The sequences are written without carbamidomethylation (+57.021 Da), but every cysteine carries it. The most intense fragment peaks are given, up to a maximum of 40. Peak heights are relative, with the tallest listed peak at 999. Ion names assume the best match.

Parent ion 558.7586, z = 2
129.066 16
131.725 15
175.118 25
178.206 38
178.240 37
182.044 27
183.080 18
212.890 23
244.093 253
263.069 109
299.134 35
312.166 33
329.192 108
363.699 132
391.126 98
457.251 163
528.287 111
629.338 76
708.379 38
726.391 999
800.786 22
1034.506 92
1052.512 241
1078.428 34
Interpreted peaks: y_1+ = 175.12 | y_3+ = 329.19 | y_5+ = 457.25 | y_6+ = 528.29 | y_7+ = 629.34 | y_8+ = 726.39 | y_8++ = 363.70 | b_2+ = 129.07 | b_3+ = 244.09 | b_4+ = 391.13 | y_3-NH3+ = 312.17 | y_8-H2O+ = 708.38 | int. DM[+15.9949] = 263.07
Leading candidate: GADM[+15.9949]PTAGAPGR
Posterior probability: 0.99
Modifications: oxidation on M4
Formula: C44H73N15O17S
Calculated monoisotopic mass: 1115.5030 Da
Mass error: -0.3 ppm
Organism: Trichoplusia ni
Neutral mass: 1115.503 Da
Residues the ladder does not order: G1-A2, G8-A9, P10-G11

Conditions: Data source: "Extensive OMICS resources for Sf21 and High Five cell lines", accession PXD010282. Species listed for the study: Spodoptera frugiperda and Trichoplusia ni. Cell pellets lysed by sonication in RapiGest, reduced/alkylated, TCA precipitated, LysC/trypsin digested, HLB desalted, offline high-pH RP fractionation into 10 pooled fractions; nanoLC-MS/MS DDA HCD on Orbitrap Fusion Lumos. Recorded for this sample: strain: High Five; material: cells; extract: tryptic peptides, high pH reversed-phase prefractionated; method: MaxQuant Andromeda peak list, HCD FTMS. Protease for the digest: trypsin. Peaks come from MaxQuant's processed lists, in which most multiply charged fragments are given as 1+.